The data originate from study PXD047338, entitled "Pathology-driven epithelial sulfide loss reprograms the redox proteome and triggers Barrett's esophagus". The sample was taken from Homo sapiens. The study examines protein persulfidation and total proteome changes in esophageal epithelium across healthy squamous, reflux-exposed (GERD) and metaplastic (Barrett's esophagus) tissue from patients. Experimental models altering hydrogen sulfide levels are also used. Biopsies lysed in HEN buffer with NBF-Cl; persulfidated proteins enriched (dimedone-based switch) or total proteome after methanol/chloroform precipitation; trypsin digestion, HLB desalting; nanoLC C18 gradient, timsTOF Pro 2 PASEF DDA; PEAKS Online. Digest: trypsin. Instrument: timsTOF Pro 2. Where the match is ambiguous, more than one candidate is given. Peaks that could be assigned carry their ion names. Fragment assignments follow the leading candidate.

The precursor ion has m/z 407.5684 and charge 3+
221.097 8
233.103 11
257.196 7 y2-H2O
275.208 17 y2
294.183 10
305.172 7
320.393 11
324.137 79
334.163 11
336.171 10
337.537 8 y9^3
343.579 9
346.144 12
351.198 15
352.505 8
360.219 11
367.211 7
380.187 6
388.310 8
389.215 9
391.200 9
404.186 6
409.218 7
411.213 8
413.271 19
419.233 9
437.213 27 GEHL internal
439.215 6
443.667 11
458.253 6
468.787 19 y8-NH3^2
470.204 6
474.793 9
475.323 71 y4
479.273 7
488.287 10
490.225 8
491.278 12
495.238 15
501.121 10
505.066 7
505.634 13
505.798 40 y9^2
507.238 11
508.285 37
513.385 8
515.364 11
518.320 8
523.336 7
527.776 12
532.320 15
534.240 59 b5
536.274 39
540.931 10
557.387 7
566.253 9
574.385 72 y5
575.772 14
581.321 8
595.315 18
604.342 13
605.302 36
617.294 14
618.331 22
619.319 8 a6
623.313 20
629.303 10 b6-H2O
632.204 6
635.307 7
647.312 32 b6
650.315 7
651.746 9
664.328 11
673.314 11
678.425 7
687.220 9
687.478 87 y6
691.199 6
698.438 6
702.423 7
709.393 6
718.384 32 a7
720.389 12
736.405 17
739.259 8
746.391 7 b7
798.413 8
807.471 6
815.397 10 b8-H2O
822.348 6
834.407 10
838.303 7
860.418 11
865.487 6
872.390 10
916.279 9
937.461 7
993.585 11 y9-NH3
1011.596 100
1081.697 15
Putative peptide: (pyro)-EVGEHLVSIKK
Estimated probability: 50%